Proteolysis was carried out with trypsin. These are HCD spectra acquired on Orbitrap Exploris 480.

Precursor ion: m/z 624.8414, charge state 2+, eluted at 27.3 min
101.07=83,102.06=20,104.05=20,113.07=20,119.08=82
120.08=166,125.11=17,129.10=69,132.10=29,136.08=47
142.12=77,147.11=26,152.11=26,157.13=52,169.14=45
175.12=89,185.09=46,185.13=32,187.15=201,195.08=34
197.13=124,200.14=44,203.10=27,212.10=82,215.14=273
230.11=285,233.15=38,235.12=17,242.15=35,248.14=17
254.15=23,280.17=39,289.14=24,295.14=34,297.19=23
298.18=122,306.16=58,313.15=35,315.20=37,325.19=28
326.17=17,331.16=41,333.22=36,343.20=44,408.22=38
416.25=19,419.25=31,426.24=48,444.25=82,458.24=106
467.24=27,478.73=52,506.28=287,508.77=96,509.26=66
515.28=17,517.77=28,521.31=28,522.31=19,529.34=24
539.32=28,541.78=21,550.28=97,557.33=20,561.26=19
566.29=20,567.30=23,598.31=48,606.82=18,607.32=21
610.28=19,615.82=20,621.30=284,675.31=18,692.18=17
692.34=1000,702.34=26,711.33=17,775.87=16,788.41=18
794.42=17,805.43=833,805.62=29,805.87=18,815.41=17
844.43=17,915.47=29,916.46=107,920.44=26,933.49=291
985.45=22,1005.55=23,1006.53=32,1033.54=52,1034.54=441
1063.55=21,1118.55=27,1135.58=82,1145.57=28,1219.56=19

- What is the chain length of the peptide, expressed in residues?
  Number of residues: 11.

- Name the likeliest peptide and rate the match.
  {"LTTQIADSIMR": 0.99}

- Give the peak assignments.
  692.34 = y(6), 805.43 = y(7), 1034.54 = y(9), 933.49 = y(8), 506.28 = y(4), 230.11 = int(TQ), 621.30 = y(5), 215.14 = b(2), 187.15 = a(2), 197.13 = b(2)-H2O, 298.18 = b(3)-H2O, 916.46 = y(8)-NH3, 458.24 = y(8)-H2O^2, 508.77 = y(9)-H2O^2, 175.12 = y(1), 101.07 = Imm-Q, 212.10 = int(TQ-H2O), 1135.58 = y(10), 444.25 = b(4), 509.26 = y(9)-NH3^2, 306.16 = y(2), 157.13 = int(IA-CO), 426.24 = b(4)-H2O, 185.09 = int(TT-H2O), 343.20 = int(TQI), 331.16 = int(TTQ), 242.15 = int(QI), 313.15 = int(TTQ-H2O), 185.13 = int(IA), 419.25 = y(3), 915.47 = y(8)-H2O, 539.32 = b(5)-H2O, 517.77 = y(9)^2, 325.19 = int(TQI-H2O), 1118.55 = y(10)-NH3, 203.10 = int(TT), 467.24 = y(8)^2, 529.34 = a(5), 289.14 = y(2)-NH3, 104.05 = Imm-M, 557.33 = b(5), 416.25 = a(4), 675.31 = y(6)-NH3, 788.41 = y(7)-NH3

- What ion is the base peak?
  The identity of the m/z 692.34 peak is y(6): the last 6 residues (ADSIMR), charge 1+.